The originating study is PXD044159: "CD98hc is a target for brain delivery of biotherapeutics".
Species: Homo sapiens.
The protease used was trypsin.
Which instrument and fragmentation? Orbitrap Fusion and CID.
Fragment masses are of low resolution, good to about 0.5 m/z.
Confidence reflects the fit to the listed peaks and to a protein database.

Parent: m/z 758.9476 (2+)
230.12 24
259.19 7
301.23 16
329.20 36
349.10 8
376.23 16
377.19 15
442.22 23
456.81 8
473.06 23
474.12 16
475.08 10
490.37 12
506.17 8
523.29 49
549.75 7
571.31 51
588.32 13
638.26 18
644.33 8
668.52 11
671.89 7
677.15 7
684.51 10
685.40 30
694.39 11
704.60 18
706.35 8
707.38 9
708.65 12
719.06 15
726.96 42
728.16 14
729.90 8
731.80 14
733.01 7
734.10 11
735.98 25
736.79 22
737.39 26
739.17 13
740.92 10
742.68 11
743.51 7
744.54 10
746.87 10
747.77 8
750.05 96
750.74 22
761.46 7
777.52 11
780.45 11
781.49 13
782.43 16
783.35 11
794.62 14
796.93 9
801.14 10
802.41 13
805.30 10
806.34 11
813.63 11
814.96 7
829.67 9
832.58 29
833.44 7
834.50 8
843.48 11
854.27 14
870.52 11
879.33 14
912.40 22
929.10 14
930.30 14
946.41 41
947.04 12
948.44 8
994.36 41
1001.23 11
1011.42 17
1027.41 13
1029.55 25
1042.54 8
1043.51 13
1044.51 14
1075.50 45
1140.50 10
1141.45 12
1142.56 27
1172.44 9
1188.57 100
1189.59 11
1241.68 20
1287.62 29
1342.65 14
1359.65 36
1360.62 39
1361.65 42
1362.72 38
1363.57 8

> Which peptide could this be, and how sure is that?
[TMT6plex]-VLENASSVIVTR (confident, 99%)

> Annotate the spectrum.
761.46 = y7, 946.41 = y9, 1075.50 = y10, 1188.57 = y11, 329.20 = b1, 442.22 = b2, 571.31 = b3, 685.40 = b4, 843.48 = b6, 1029.55 = b8, 1142.56 = b9, 1241.68 = b10, 1342.65 = b11, 259.19 = y2-NH3, 912.40 = b7-H2O, 1011.42 = b8-H2O, 301.23 = a1, 750.05 = precursor-H2O++, 1189.59 = y11 isotope

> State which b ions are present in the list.
b1, b2, b3, b4, b6, b8, b9, b10 and b11.

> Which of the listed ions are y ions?
y7, y9, y10 and y11.

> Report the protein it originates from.
Nesprin-1 (SYNE1, Q8NF91), residues 2101 to 2112.